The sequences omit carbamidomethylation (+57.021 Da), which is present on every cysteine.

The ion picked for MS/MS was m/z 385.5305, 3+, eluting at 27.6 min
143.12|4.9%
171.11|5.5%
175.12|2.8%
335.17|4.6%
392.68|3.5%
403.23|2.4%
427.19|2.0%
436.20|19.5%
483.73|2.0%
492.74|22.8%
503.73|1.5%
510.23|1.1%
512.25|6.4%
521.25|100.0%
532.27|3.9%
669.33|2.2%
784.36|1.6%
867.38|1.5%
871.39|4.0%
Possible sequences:
- LGLSDHEIDR (99%)
PTMs: none
Theoretical neutral mass: 1153.5728 Da
Mass error: -2.7 ppm
Order not shown by the fragments: I8-D9
Peak annotations: a2 = 143.12 | b2 = 171.11 | y1 = 175.12 | y5(2+) = 335.17 | y6(2+) = 392.68 | y3 = 403.23 | y7-18(2+) = 427.19 | y7(2+) = 436.20 | y8-18(2+) = 483.73 | y8(2+) = 492.74 | y9-18(2+) = 512.25 | y9(2+) = 521.25 | y4 = 532.27 | y5 = 669.33 | y6 = 784.36 | y7 = 871.39

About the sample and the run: Conditions of this sample: run type: standard. Fragmentation = HCD. Sample: chemically synthesised peptides.